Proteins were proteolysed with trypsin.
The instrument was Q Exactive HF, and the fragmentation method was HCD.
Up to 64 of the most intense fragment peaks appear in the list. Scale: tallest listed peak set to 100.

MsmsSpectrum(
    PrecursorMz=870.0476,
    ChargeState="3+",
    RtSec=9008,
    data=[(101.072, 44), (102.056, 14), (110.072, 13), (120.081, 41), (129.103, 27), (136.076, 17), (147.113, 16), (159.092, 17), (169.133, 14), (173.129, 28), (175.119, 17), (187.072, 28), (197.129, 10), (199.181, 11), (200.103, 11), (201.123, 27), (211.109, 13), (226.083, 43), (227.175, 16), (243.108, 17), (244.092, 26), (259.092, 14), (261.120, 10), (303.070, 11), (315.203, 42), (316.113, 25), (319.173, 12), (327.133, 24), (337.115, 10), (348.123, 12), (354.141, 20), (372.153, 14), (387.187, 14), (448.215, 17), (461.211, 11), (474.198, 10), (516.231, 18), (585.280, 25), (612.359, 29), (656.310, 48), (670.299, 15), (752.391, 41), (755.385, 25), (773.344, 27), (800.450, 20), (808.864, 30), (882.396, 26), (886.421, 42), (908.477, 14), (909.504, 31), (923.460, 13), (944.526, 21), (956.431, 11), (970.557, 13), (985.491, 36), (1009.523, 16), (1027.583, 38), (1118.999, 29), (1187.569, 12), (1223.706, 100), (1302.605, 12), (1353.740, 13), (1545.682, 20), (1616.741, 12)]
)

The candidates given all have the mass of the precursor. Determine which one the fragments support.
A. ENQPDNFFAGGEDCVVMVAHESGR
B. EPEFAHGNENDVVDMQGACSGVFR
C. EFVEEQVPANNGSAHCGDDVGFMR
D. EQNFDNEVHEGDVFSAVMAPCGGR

A. Count the b and y ions that match: 17 for A, 1 for B, 1 for C and 3 for D.

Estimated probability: 99%
Ions assigned: 656.310 y(6); 101.072 Imm-Q; 226.083 b(2)-H2O; 886.421 y(8); 120.081 Imm-F; 985.491 y(9); 808.864 y(16)^2+; 1118.999 y(21)^2+; 773.344 y(15)^2+; 882.396 y(17)^2+; 244.092 b(2); 585.280 y(5); 755.385 y(7); 327.133 internal PDN; 354.141 b(3)-H2O; 1545.682 y(15); 175.119 y(1); 448.215 y(4); 102.056 a(1); 372.153 b(3); 110.072 Imm-H; 1187.569 y(11); 1302.605 y(12); 319.173 y(3); 474.198 internal PDNF